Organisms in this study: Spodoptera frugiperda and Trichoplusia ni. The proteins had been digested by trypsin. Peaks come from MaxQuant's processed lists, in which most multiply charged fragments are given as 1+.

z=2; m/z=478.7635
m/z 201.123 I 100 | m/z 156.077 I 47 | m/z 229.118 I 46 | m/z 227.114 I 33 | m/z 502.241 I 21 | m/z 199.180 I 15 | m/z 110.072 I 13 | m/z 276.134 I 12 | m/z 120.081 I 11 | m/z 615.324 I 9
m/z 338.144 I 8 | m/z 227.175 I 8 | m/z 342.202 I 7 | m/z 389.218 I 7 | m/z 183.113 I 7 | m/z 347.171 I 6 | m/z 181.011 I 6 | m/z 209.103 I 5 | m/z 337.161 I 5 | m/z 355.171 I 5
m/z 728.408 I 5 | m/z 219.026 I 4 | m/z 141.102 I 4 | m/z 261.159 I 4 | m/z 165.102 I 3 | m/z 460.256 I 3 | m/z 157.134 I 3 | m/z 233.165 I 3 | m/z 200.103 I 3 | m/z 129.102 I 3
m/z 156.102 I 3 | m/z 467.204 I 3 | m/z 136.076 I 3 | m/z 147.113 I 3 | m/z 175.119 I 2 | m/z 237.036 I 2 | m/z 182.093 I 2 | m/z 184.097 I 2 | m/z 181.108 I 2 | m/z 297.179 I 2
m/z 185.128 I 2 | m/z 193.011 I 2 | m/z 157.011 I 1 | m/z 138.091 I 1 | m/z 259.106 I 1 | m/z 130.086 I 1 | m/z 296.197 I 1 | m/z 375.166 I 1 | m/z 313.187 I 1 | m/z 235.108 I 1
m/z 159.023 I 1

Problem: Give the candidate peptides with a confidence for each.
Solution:
  DLLIFQAH (0.99)

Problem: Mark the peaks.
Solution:
imm. H	110.07
imm. F	120.08
y1	156.08
int. LL-CO	199.18
int. QA	200.10
a2	201.12
y2-H2O	209.10
y2	227.11
int. LL	227.18
b2	229.12
int. IF-CO	233.17
int. IF	261.16
int. FQ	276.13
y3-H2O	337.16
y3-NH3	338.14
b3	342.20
int. FQA	347.17
y3	355.17
int. IFQ	389.22
int. IFQA	460.26
y4	502.24
y5	615.32
y6	728.41

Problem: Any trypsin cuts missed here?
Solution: None.

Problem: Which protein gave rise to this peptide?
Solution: palmitoyl-protein hydrolase (LOC118272632, A0A2H1X153, Spodoptera frugiperda), residues 155 to 162.

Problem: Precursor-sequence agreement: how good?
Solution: Using the theoretical m/z of 478.7636, one obtains an error of -0.3 ppm.